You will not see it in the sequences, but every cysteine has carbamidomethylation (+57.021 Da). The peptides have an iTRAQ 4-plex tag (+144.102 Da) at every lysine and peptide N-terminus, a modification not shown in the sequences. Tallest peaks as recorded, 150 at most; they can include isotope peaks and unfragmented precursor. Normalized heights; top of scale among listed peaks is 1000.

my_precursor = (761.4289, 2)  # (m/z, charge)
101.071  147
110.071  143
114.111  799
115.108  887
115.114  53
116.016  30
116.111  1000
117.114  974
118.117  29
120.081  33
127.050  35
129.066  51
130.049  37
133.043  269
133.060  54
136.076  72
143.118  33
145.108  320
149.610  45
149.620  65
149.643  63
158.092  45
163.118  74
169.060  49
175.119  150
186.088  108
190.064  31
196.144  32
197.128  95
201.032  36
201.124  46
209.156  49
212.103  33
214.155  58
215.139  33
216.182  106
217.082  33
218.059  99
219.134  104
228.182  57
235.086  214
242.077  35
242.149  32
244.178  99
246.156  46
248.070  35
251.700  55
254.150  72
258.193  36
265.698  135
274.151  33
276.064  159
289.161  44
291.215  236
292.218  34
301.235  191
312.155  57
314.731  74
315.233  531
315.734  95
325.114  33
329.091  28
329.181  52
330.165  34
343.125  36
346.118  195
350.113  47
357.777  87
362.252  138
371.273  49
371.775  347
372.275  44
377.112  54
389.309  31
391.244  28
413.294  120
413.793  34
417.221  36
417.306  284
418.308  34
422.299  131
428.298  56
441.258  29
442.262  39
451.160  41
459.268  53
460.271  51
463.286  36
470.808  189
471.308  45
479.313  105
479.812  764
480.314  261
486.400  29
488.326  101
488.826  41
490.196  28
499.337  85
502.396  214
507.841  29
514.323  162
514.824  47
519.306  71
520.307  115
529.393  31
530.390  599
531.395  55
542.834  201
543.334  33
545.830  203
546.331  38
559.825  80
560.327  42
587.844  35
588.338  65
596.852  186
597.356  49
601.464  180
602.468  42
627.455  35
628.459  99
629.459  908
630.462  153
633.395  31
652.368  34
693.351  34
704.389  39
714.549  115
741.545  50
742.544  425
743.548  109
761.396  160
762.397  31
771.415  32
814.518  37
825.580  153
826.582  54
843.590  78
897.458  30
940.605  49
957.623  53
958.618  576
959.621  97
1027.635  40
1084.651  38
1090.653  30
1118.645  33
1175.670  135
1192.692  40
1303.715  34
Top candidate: KIVITDCGQLS [near certain]
PTMs: only the fixed ones; Elemental formula: C60[13C]6H116N16[15N]2O20S; Share of listed intensity explained: 64%; Bond coverage: 9 of 10; Protein's organism: Mus musculus; Residues the ladder does not order: L10-S11
Peak annotations: 219.134 y(2); 417.306 b(1); 530.390 b(2); 629.459 b(3); 742.544 b(4); 843.590 b(5); 422.299 b(5)++; 958.618 b(6); 479.812 b(6)++; 1118.645 b(7); 559.825 b(7)++; 1175.670 b(8); 588.338 b(8)++; 652.368 b(9)++; 201.124 y(2)-H2O; 329.181 y(3)-H2O; 330.165 y(3)-NH3; 825.580 b(5)-H2O; 413.294 b(5)-H2O++; 940.605 b(6)-H2O; 470.808 b(6)-H2O++; 389.309 a(1); 502.396 a(2); 601.464 a(3); 714.549 a(4); 1090.653 a(7); 158.092 int(GQ-CO); 186.088 int(GQ); 190.064 int(CG-CO); 197.128 int(IT-H2O); 214.155 int(QL-CO); 215.139 int(IT); 217.082 int(TD); 218.059 int(CG); 242.149 int(QL); 248.070 int(DC-CO); 276.064 int(DC); 346.118 int(CGQ); 377.112 int(TDC); 490.196 int(ITDC); 101.071 imm. Q; 133.043 imm. C(cam); 145.108 intact tag; 114.111 reporter ion; 115.108 reporter ion; 115.114 reporter ion; 116.111 reporter ion; 117.114 reporter ion; 118.117 reporter ion iso1; 413.793 b(5)-H2O++ iso1; 418.308 b(1) iso1; 471.308 b(6)-H2O++ iso1; 480.314 b(6)++ iso1; 531.395 b(2) iso1; 560.327 b(7)++ iso1; 602.468 a(3) iso1; 630.462 b(3) iso1; 743.548 b(4) iso1; 826.582 b(5)-H2O iso1; 959.621 b(6) iso1

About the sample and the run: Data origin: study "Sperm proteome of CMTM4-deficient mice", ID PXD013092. Sample from Mus musculus. Sample conditions: material: sperm; itraq mix: Cmtm4 knockout and wild type. Digest: trypsin. Spectrometer: Q Exactive.